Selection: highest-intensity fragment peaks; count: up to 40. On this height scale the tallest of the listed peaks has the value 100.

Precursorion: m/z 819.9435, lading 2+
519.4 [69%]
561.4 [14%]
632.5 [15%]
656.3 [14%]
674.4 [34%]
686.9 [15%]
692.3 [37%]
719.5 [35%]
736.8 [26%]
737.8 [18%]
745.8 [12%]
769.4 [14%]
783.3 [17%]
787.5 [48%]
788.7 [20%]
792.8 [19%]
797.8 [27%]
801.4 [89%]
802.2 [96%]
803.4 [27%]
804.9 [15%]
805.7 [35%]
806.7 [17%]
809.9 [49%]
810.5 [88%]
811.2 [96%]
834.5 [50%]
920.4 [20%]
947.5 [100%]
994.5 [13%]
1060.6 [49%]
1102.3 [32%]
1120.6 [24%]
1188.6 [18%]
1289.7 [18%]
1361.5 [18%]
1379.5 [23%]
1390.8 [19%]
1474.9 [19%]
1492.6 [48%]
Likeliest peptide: TFTTQILDSLC[Carbamidomethyl]VLK
Estimated confidence: very strong, 99%
Alternatives: nothing close
Chemical formula: C73H123N17O23S | Monoisotopic mass: 1637.8698 Da | Precursor mass error: +1.6 ppm | Intensity explained: 56% | From protein: Dual specificity protein kinase YAK1 (YAK1, P14680) | Residues: 475-488 | Observed mass: 1637.872 Da
Peaks accounted for: y(4) = 519.4; b(5)-H2O = 561.4; y(5) = 632.5; b(6)-H2O = 674.4; y(12)-H2O^2+ = 686.9; b(6) = 692.3; y(6) = 719.5; y(13)^2+ = 769.4; b(7)-H2O = 787.5; b(7)-H2O isotope = 788.7; prec-H2O^2+ = 811.2; y(7) = 834.5; b(8) = 920.4; y(8) = 947.5; y(9) = 1060.6; b(10) = 1120.6; y(10) = 1188.6; y(11) = 1289.7; b(12) = 1379.5; y(12) = 1390.8; b(13)-H2O = 1474.9; b(13) = 1492.6

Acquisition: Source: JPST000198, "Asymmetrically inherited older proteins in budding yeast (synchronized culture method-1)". The sample material stems from Saccharomyces cerevisiae. Sample conditions: material: mother cells; treatment: alpha-factor synchronization; time: one cell cycle after G1 release; fraction: fraction 9. Protease used: trypsin. MS used: LTQ Orbitrap. MS2 resolution: low (0.5 m/z tolerance).